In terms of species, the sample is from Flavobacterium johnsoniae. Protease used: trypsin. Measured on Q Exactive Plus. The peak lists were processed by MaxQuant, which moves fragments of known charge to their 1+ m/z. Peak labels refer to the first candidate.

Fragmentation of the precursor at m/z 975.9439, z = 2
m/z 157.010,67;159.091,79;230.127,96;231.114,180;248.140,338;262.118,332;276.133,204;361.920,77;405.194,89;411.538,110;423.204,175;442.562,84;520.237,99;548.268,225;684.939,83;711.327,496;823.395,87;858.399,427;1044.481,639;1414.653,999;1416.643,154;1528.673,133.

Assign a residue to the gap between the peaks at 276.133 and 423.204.
The observed gap, 147.071, agrees with the residue mass of phenylalanine (F), 147.068.

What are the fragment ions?
548.268 (y5+), 711.327 (y6+ +Y), 858.399 (y7+ +F), 1044.481 (y8+ +W), 1414.653 (y11+ +PSW), 1528.673 (y12+ +N), 276.133 (b2+ +QF), 423.204 (b3+ +F), 405.194 (b3-H2O+), 248.140 (a2+), 262.118 (int. FN), 520.237 (int. WWF), 159.091 (imm(W))

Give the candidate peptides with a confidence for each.
QFFNPSWWFYGSQEK
Confidence: confident